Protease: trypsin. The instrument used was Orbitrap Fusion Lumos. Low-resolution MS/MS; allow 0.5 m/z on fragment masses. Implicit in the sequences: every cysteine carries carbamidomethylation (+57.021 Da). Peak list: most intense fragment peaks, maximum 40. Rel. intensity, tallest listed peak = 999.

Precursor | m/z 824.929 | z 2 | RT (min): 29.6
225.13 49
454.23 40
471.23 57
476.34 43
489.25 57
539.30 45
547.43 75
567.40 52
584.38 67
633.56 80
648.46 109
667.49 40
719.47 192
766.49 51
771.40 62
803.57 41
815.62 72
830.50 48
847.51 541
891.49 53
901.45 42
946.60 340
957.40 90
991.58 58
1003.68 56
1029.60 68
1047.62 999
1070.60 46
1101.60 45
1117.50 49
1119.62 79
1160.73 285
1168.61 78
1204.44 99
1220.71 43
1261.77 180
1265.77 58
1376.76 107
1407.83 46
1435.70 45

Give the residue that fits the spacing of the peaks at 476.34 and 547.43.
The two peaks differ by 71.09; this matches alanine (A), residue mass 71.04.

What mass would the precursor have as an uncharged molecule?
Neutral mass = 2 × (m/z − 1.00728) = 1647.843 Da.

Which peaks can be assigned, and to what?
471.23 (b5-H2O) | 476.34 (y4) | 489.25 (b5) | 547.43 (y5) | 584.38 (b6-H2O) | 648.46 (y6) | 719.47 (y7) | 830.50 (y8-NH3) | 847.51 (y8) | 946.60 (y9) | 1029.60 (y10-H2O) | 1047.62 (y10) | 1160.73 (y11) | 1261.77 (y12) | 1376.76 (y13)

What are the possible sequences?
GNTDTITVQATATSLR - 99%

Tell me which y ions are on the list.
y4, y5, y6, y7, y8, y9, y10, y11, y12 and y13.

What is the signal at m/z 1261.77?
The ion observed at m/z 1261.77 is y12. It represents the last 12 residues (TITVQATATSLR), charge 1+.